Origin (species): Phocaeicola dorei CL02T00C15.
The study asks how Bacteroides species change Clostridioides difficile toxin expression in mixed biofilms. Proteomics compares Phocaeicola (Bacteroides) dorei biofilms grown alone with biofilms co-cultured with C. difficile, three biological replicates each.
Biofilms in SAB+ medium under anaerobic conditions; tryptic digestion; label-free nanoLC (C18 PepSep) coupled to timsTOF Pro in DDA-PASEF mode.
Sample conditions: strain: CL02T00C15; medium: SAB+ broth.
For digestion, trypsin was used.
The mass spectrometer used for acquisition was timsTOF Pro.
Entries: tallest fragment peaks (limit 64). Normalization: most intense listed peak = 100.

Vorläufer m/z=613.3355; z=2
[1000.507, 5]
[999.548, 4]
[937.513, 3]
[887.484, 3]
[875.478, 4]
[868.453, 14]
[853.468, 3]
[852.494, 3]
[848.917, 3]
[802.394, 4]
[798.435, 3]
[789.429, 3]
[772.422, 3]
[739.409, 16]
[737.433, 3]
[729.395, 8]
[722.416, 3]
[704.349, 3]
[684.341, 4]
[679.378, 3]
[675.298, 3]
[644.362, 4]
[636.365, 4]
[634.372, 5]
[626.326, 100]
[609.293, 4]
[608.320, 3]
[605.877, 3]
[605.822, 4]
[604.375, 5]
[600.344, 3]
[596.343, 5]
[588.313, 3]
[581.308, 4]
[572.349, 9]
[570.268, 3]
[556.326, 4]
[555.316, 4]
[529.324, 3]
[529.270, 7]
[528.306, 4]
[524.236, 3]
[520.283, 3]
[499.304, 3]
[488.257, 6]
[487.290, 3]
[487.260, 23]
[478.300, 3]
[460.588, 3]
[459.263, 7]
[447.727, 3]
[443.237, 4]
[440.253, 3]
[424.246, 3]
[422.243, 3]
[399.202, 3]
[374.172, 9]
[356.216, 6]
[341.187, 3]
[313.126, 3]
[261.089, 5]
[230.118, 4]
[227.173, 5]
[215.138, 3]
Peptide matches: {"LLMELPAPDAR": 0.99}
PTMs: none
Calculated mass: 1224.6536 Da
Precursor mass error: +2.3 ppm
Cleavages seen: 5 of 10
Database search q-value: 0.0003
Precursor neutral mass: 1224.656 Da
Order not shown by the fragments: A7-R11
Matched peaks:
m/z 227.173: b2
m/z 261.089: int. ME
m/z 374.172: int. LME
m/z 459.263: a4
m/z 487.260: b4
m/z 529.270: y5
m/z 572.349: a5
m/z 600.344: b5
m/z 608.320: y6-H2O
m/z 609.293: y6-NH3
m/z 626.326: y6
m/z 679.378: b6-H2O
m/z 739.409: y7
m/z 868.453: y8